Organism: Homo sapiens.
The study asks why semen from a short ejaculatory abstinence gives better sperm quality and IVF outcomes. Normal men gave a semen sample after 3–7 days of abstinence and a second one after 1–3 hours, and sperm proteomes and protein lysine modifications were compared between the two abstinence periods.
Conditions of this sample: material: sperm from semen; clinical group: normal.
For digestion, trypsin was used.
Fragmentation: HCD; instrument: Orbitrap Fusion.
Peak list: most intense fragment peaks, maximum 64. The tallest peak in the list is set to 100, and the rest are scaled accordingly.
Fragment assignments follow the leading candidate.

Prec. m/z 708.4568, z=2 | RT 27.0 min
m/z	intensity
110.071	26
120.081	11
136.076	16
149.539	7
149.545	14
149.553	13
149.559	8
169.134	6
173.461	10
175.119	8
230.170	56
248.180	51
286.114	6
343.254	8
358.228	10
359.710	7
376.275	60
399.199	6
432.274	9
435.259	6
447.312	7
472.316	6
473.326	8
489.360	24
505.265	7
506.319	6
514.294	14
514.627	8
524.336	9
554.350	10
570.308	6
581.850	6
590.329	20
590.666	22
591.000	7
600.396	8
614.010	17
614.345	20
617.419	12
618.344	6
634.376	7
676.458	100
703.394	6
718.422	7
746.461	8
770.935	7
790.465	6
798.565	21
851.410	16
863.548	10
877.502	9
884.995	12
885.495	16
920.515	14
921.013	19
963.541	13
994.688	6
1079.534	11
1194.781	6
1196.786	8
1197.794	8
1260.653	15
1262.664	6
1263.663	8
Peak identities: 376.275 = y1 +K(tmt) | 489.360 = y2 +L | 798.565 = y5 +PIV | 358.228 = b1 +(tmt)-Q | 505.265 = b2 +M(ox) | 618.344 = b3 +L | 994.688 = y7-CH4SO | 554.350 = b3-CH4SO | 676.458 = p-CH4SO++ | 230.170 = cleaved tag
Ranking:
1. (tmt)-QM(ox)LPIVLK(tmt) - very likely
PTMs: a TMT 6/10/11-plex tag on the N-terminus, oxidation on M2 and a TMT 6/10/11-plex tag on K8
Chemical formula: C60[13C]8H120N12[15N]2O15S
Monoisotopic mass: 1414.8987 Da
Mass error: +0.2 ppm
Cleavages seen: 5 of 7
Source protein: Serine/threonine-protein phosphatase 2A 65 kDa regulatory subunit A beta isoform (PPP2R1B, P30154)
Species: Homo sapiens
Stretches of unproven order: P4-V6